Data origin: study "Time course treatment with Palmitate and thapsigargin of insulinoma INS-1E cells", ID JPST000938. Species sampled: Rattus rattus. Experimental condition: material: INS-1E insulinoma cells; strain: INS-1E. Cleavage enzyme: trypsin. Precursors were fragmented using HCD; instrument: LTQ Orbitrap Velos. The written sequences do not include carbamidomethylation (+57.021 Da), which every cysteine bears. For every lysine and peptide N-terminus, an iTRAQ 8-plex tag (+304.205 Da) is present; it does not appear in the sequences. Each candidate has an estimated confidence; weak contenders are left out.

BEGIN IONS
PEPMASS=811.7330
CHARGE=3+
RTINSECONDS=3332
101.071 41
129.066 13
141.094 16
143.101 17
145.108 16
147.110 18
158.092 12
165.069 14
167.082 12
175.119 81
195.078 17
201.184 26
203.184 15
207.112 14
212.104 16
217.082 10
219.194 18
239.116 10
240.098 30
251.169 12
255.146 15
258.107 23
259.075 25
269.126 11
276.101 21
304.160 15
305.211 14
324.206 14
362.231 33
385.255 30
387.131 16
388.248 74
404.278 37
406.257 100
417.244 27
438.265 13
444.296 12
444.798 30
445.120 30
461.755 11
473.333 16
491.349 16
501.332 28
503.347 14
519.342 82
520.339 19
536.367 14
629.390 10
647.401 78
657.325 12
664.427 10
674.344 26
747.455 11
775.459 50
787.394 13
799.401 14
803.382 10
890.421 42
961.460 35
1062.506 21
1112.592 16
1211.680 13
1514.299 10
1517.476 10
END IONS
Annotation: 175.119 (y(1) +R) | 304.160 (y(2) +E) | 417.244 (y(3) +L) | 674.344 (y(5) +QE) | 803.382 (y(6) +E) | 890.421 (y(7) +S) | 961.460 (y(8) +A) | 1062.506 (y(9) +T) | 406.257 (b(1) +T) | 519.342 (b(2) +I) | 647.401 (b(3) +Q) | 775.459 (b(4) +Q) | 158.092 (y(1)-NH3) | 657.325 (y(5)-NH3) | 501.332 (b(2)-H2O) | 629.390 (b(3)-H2O) | 491.349 (a(2)) | 747.455 (a(4)) | 217.082 (SE internal) | 240.098 (EQ-H2O internal) | 258.107 (EQ internal) | 276.101 (QM(+15.99) internal) | 101.071 (Imm-Q) | 305.211 (cleaved tag) | 520.339 (b(2) iso1)
Proposed peptide: TIQQM(+15.99)QSSFTASEQELER
How sure: 99%
Not ruled out: -
Explained intensity: 53%; Cleavages seen: 12 of 17; From protein: Kinectin 1 (Ktn1, A0A8I6A4W2); Neutral mass: 2432.177 Da; Residues the ladder does not order: M5-F9, Q14-E15